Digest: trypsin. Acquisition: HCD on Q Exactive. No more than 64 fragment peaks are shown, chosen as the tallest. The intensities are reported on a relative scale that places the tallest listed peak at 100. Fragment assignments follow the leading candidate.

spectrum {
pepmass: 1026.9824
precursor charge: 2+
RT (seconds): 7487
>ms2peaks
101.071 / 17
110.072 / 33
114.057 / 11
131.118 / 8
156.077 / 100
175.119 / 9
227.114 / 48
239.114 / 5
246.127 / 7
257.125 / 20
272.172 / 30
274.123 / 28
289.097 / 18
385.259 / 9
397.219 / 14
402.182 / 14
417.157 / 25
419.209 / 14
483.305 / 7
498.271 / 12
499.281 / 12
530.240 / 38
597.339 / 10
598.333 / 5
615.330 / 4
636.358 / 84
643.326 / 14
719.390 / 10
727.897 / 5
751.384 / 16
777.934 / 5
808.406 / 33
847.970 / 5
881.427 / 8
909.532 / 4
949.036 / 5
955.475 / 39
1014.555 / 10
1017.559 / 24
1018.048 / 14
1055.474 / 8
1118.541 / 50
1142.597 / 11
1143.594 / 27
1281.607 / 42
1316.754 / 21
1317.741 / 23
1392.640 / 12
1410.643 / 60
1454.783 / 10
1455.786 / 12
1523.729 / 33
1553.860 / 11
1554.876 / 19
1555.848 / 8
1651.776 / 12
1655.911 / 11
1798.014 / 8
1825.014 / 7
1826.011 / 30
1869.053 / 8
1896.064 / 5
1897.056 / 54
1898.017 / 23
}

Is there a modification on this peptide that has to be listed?
Yes, the peptide carries carbamidomethylation on C2 and deamidation on N11.

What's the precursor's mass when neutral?
Mass (neutral) 2051.950 Da, computed as (m/z − 1.00728) × 2.

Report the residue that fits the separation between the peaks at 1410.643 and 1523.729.
Between the peaks lies a gap of 113.086, matching leucine or isoleucine (L/I), for which the residue mass is 113.084.

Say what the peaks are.
101.071 [Q immonium], 110.072 [H immonium], 175.119 [y1], 246.127 [a2], 257.125 [internal QQ], 272.172 [y2], 274.123 [b2], 289.097 [internal C(cam)Q], 385.259 [y3], 402.182 [b3], 417.157 [internal C(cam)QQ], 530.240 [b4], 615.330 [a5], 636.358 [y5], 643.326 [b5], 751.384 [y6], 808.406 [y7], 881.427 [y14-H2O++], 955.475 [y8], 1118.541 [y9], 1281.607 [y10], 1392.640 [y11-H2O], 1410.643 [y11], 1523.729 [y12], 1651.776 [y13]

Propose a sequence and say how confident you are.
IC(cam)QQIEYYFGN(deam)HNLPR, 0.98

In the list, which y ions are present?
y1, y2, y3, y5, y6, y7, y8, y9, y10, y11, y12 and y13.